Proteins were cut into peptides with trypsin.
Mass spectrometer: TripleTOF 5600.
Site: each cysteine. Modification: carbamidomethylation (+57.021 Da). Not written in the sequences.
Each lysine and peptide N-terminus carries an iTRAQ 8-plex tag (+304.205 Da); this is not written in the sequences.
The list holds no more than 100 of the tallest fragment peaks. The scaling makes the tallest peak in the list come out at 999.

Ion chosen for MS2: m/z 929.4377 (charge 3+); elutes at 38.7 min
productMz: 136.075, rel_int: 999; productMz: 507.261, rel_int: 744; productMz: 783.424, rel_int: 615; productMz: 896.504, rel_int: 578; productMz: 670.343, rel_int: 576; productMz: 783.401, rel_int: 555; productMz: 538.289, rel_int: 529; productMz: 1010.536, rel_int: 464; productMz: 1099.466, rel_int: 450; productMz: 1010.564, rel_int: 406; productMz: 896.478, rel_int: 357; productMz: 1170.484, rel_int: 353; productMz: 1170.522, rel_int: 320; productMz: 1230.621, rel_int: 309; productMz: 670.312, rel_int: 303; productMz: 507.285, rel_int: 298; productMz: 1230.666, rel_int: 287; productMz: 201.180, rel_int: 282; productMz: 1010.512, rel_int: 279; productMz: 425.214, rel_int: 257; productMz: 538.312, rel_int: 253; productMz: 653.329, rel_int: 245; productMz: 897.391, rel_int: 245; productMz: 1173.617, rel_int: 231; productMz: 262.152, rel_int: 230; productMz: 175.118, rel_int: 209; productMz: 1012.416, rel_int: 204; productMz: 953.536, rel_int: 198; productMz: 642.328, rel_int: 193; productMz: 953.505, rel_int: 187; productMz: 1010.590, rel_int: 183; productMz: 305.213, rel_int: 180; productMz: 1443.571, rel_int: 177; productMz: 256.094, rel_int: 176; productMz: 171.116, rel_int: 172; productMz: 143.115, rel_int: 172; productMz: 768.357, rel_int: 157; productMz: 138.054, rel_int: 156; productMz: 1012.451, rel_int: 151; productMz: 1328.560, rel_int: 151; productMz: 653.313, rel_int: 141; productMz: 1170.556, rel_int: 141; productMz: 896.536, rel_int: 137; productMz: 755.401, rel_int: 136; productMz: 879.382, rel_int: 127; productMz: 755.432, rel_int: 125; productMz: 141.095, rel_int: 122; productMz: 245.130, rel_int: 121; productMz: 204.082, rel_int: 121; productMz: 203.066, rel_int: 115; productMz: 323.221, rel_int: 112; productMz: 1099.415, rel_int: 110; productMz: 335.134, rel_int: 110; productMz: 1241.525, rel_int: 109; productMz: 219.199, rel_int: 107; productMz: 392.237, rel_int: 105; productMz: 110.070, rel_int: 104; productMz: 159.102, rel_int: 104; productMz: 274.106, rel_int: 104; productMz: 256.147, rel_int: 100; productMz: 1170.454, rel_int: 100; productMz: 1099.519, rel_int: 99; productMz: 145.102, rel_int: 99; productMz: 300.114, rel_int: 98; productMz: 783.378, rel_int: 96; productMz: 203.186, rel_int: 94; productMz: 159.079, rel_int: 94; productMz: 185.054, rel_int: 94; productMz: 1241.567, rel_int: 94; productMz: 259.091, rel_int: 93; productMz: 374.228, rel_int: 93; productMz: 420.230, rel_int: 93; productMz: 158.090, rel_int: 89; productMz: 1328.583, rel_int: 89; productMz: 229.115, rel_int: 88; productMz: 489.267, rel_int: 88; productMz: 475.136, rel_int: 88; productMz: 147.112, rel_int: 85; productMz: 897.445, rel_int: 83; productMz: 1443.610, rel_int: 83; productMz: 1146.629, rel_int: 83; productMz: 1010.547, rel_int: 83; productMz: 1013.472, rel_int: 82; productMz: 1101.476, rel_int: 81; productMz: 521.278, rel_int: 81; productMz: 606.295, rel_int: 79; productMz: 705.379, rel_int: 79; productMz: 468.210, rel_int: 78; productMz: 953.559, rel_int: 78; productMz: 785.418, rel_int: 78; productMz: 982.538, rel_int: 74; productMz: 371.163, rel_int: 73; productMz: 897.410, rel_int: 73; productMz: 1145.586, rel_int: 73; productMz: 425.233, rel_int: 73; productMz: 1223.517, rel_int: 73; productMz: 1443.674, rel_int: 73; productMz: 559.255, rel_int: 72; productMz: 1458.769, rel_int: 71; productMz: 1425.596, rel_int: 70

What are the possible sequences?
- SDYLLGGYGIDSAASDEDDLYSR (99%)

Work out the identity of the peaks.
| m/z | ion |
|---|---|
| 136.075 | imm(Y) |
| 158.090 | y1-17 |
| 175.118 | y1 |
| 185.054 | internal DS-18 |
| 203.066 | internal DS |
| 262.152 | y2 |
| 305.213 | cleaved tag |
| 335.134 | internal GGYG |
| 392.237 | b1 |
| 425.214 | y3 |
| 489.267 | b2-18 |
| 521.278 | y4-17 |
| 538.289 | y4 |
| 642.328 | a3 |
| 653.329 | y5 |
| 670.343 | b3 |
| 768.357 | y6 |
| 783.424 | b4 |
| 879.382 | y7-18 |
| 896.504 | b5 |
| 897.391 | y7 |
| 953.536 | b6 |
| 1010.547 | b7 |
| 1012.416 | y8 |
| 1099.466 | y9 |
| 1170.484 | y10 |
| 1173.617 | b8 |
| 1223.517 | y11-18 |
| 1230.621 | b9 |
| 1241.525 | y11 |
| 1328.560 | y12 |
| 1425.596 | y13-18 |
| 1443.571 | y13 |
| 1458.769 | b11 |